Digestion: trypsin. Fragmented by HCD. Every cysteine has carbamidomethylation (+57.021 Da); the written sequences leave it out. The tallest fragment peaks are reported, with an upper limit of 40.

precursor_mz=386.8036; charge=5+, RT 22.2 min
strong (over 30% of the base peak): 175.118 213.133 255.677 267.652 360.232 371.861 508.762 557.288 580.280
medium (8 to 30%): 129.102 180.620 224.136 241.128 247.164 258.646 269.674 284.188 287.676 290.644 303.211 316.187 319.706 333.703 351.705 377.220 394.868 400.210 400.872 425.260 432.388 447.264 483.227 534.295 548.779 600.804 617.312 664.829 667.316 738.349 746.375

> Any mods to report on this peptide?
The answer is yes: oxidation on M4.

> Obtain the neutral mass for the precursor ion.
Evaluating 5 × (m/z − 1.00728) gives 1928.982 Da.

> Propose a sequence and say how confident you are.
RKGM[+15.9949]LGASPNRPDSSGKR
Est. probability: 0.99

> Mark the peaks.
175.118 [y1] | 180.620 [y3 2+] | 224.136 [y4 2+] | 258.646 [y5-H2O 2+] | 267.652 [y5 2+] | 303.211 [y2] | 360.232 [y3] | 371.861 [y10 3+] | 400.210 [b8-H2O 2+] | 400.872 [y11 3+] | 425.260 [b4-CH4SO] | 447.264 [y4] | 483.227 [NRPD internal] | 508.762 [y9 2+] | 534.295 [y5] | 548.779 [y10-NH3 2+] | 557.288 [y10 2+] | 580.280 [PNRPD internal] | 600.804 [y11 2+] | 664.829 [y13 2+] | 746.375 [y7]

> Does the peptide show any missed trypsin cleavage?
Uncut after R1, K2 and K17; total 3.

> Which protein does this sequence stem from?
Protein FAM219B (FAM219B, Q5XKK7), residues 84 to 101.

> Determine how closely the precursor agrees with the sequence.
The theoretical value, m/z 386.8065, yields a relative error of -7.6 ppm.

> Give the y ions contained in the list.
y1, y2, y3, y4, y5, y7, y9, y10, y11 and y13.